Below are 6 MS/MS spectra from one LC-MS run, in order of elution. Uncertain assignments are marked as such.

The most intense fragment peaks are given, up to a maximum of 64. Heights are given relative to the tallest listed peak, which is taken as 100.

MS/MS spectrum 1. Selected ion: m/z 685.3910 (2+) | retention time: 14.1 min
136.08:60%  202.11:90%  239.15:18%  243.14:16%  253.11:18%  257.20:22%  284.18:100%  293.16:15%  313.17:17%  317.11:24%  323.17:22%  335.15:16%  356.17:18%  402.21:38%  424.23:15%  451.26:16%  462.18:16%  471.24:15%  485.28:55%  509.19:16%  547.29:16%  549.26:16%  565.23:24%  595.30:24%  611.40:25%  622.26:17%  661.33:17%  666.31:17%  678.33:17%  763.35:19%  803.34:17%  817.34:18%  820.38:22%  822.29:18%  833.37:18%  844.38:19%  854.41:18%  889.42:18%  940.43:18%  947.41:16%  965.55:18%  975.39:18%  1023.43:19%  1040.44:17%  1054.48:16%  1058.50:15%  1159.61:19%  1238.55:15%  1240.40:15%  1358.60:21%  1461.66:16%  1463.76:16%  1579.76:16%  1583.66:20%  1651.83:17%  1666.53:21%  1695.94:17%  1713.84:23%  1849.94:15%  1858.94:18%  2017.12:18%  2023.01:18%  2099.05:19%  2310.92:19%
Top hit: none found

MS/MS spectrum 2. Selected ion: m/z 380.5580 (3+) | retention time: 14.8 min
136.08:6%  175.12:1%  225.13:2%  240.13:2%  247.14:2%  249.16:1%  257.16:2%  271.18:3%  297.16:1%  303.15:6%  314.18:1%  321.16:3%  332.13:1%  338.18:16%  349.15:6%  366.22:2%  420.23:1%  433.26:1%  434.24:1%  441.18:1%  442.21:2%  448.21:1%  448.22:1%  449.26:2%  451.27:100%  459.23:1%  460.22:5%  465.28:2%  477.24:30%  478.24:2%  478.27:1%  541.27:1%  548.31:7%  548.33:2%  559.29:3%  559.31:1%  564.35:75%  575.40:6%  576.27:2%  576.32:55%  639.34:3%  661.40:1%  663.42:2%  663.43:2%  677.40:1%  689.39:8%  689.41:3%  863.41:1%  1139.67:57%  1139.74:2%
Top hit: KQGYVIYRI
Reliability: 0.95
Could also be: none found
Mass error: +2.0 ppm; Explained intensity: 84%; Cleavages seen: 5 of 8; From protein: Large ribosomal subunit protein eL15 (RPL15, P61313)
Assignments: 136.08: imm. Y, 240.13: b2-NH3, 257.16: b2, 271.18: y2-NH3, 297.16: b3-NH3, 314.18: b3, 349.15: internal QGY, 433.26: y3-H2O, 434.24: y3-NH3, 448.22: internal QGYV, 449.26: a4, 451.27: y3, 459.23: b4-H2O, 460.22: b4-NH3, 477.24: b4, 548.31: a5, 559.29: b5-NH3, 564.35: y4, 576.32: b5, 661.40: a6, 663.42: y5, 689.39: b6, 1139.67: p

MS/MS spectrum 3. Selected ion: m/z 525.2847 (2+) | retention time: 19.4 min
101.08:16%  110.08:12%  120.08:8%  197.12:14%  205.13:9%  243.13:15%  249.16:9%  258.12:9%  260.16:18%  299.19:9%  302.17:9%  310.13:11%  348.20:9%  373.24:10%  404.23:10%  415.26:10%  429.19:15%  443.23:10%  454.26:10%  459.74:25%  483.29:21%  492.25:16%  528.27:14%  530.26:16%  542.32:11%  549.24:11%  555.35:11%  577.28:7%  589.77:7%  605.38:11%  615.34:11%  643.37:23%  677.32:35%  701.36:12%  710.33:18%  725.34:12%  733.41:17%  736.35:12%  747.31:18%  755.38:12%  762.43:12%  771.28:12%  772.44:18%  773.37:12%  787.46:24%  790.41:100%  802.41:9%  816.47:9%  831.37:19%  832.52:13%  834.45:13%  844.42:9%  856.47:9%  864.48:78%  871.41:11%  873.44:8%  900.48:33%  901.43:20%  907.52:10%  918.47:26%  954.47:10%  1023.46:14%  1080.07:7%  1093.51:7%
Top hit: no confident match

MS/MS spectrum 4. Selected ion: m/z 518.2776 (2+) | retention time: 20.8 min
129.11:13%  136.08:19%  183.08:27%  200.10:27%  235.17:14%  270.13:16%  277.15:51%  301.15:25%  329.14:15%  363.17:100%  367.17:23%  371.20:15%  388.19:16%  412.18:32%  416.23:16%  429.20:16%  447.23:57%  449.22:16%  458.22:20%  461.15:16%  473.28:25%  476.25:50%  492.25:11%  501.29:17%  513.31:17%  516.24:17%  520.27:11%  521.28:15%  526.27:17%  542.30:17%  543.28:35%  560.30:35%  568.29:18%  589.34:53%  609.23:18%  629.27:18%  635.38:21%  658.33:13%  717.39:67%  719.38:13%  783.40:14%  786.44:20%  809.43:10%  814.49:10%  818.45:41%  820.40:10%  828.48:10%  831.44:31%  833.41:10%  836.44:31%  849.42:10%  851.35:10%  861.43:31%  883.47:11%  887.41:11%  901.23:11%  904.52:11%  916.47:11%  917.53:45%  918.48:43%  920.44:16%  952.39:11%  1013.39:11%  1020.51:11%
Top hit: AQYLLQNSV
Reliability: 0.95
Could also be: none found
Mass error: +1.0 ppm; Explained intensity: 49%; Cleavages seen: 7 of 8; From protein: Heterogeneous nuclear ribonucleoprotein K (HNRNPK, P61978)
Assignments: 183.08: b2-NH3, 200.10: b2, 277.15: internal YL, 301.15: y3-H2O, 363.17: b3, 429.20: y4-H2O, 447.23: y4, 476.25: b4, 542.30: y5-H2O, 543.28: y5-NH3, 560.30: y5, 589.34: b5, 717.39: b6, 818.45: y7-H2O, 831.44: b7, 836.44: y7, 918.48: b8

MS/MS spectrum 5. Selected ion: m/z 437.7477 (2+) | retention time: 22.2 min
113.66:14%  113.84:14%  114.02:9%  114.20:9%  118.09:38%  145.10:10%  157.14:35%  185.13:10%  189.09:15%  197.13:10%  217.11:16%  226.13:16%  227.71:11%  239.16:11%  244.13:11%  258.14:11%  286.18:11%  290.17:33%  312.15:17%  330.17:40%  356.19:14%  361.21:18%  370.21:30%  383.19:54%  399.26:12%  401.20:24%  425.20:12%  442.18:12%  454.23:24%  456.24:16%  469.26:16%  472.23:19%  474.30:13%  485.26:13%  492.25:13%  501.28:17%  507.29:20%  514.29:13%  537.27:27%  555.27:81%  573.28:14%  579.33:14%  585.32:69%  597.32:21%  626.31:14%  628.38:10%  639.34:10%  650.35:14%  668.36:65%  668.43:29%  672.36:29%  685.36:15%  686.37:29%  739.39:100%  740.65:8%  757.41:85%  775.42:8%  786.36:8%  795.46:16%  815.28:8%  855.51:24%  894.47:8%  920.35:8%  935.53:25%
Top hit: ALSELATAV
Reliability: 0.95
Could also be: none found
Mass error: +0.1 ppm; Explained intensity: 46%; Cleavages seen: 6 of 8; From protein: Protein C1orf43 (C1orf43, Q9BWL3)
Assignments: 157.14: a2, 185.13: b2, 244.13: internal ATA, 286.18: internal LAT, 290.17: y3, 312.15: internal LSE-H2O, 330.17: internal LSE, 361.21: y4, 383.19: b4-H2O, 401.20: b4, 474.30: y5, 514.29: b5, 585.32: b6, 668.36: b7-H2O, 672.36: y7-H2O, 686.37: b7, 739.39: b8-H2O, 757.41: b8

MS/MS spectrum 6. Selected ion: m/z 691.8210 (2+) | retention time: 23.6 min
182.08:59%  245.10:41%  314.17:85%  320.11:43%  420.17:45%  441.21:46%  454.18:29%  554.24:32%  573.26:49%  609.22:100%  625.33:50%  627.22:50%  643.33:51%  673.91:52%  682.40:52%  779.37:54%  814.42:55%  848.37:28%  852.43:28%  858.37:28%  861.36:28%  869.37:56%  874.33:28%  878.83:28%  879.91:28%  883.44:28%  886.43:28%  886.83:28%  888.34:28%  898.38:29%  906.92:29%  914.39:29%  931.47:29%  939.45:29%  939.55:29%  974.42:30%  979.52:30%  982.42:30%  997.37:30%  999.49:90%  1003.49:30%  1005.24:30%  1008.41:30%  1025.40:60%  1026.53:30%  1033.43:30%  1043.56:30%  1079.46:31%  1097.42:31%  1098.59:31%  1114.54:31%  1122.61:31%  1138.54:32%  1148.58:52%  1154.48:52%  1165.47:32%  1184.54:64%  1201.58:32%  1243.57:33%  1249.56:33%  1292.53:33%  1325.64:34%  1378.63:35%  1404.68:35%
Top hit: IAELDTLNEDSY
Reliability: 0.90
Could also be: none found
Mass error: +1.8 ppm; Explained intensity: 26%; Cleavages seen: 6 of 11
Assignments: 182.08: y1, 314.17: b3, 609.22: y5-H2O, 625.33: b6-H2O, 627.22: y5, 643.33: b6, 852.43: b8-H2O, 999.49: b9, 1114.54: b10, 1184.54: b11-NH3, 1201.58: b11

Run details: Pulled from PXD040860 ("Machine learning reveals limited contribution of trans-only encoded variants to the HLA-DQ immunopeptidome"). Derived from Homo sapiens. Experimental condition: run type: fraction series; strain: IHW09093; material: HLA-homozygous B lymphoblastoid cells; medium: RPMI with 15% fetal bovine serum and sodium pyruvate; extract: HLA-DQ-bound peptides (SPVL3 antibody affinity eluate); fraction: RP-HPLC fraction 21. The peptides under study were measured in the absence of a protease digestion step. The mass spectrometer was TripleTOF 5600.